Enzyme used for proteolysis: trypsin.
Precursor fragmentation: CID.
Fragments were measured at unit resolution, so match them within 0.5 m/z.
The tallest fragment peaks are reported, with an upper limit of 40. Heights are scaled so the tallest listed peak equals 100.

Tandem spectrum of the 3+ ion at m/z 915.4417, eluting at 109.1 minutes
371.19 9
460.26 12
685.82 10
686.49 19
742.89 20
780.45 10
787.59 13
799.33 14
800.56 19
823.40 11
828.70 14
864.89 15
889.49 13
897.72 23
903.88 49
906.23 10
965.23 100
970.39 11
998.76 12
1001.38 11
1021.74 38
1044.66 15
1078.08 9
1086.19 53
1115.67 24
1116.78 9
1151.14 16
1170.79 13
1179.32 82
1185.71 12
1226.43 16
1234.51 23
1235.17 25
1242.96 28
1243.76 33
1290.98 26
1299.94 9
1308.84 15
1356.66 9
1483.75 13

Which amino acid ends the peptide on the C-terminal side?
Residue: lysine (K).

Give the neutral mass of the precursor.
Using (m/z − 1.00728) × 3, the mass is 2743.303 Da.

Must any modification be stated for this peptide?
No, none.

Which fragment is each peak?
y17^2 965.23, y21^2 1179.32, y19^2 1086.19, y18^2 1021.74, y11 1243.76, b23-H2O^2 1290.98, b22^2 1235.17, y10 1115.67, y12^2 686.49, y14^2 800.56, y23^2 1308.84, y15^2 864.89, y9 1044.66, b7-NH3 799.33, y7 787.59, b13-H2O 1483.75, y4 460.26, b16-H2O^2 906.23, y10 M+1 1116.78, b3-NH3 or y3-H2O 371.19, b23^2 or y23-H2O^2 1299.94

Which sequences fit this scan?
  QMQGEEIAEEDLQKAQEQAQAIEK | secure

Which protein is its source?
UPF0342 protein NWMN_1737 (NWMN_1737, A6QI27), residues 56 to 79.

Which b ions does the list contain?
b22.

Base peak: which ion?
m/z 965.23 is y17^2: the last 17 residues (AEEDLQKAQEQAQAIEK), charge 2+.

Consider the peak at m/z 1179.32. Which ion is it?
The peak at m/z 1179.32 is the ion y21^2, which here means the last 21 residues (GEEIAEEDLQKAQEQAQAIEK), charge 2+.